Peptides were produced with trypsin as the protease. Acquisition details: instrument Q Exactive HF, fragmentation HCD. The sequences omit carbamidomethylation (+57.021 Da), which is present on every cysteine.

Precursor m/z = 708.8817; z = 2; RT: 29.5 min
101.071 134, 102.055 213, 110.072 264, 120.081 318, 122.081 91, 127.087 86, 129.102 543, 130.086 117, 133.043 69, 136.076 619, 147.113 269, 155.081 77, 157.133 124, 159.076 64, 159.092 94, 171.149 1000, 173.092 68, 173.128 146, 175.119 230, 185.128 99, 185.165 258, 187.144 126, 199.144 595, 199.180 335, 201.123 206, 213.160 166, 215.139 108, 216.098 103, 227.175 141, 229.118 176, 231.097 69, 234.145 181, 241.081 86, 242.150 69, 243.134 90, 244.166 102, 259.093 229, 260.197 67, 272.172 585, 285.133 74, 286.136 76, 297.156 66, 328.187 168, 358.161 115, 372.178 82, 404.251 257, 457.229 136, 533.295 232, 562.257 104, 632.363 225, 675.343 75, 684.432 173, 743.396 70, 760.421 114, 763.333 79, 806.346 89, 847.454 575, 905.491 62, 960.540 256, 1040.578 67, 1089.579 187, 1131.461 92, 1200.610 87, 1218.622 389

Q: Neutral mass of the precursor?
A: It is 1415.749 Da, since (m/z − 1.00728) × 2 gives that value.

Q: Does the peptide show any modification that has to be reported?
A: No.

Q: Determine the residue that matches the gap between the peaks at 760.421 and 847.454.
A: Observed 87.033, residue mass 87.032, matched to serine (S).

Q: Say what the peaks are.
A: 171.149: a2, 199.144: b2, 847.454: y8, 129.102: y1-H2O, 1218.622: y11, 147.113: y1, 404.251: y4, 960.540: y9, 533.295: y5, 632.363: y6, 102.055: immonium E, 1089.579: y10, 234.145: y2, 328.187: b3, 457.229: b4, 101.071: immonium Q, 130.086: y1-NH3, 358.161: internal-VEE, 760.421: y7, 1200.610: y11-H2O, 372.178: internal-EEL, 743.396: y7-NH3

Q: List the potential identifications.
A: {"VVEELSQVEGLSK": "99%"}

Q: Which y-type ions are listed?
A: y1, y2, y4, y5, y6, y7, y8, y9, y10 and y11.

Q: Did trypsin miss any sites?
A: None.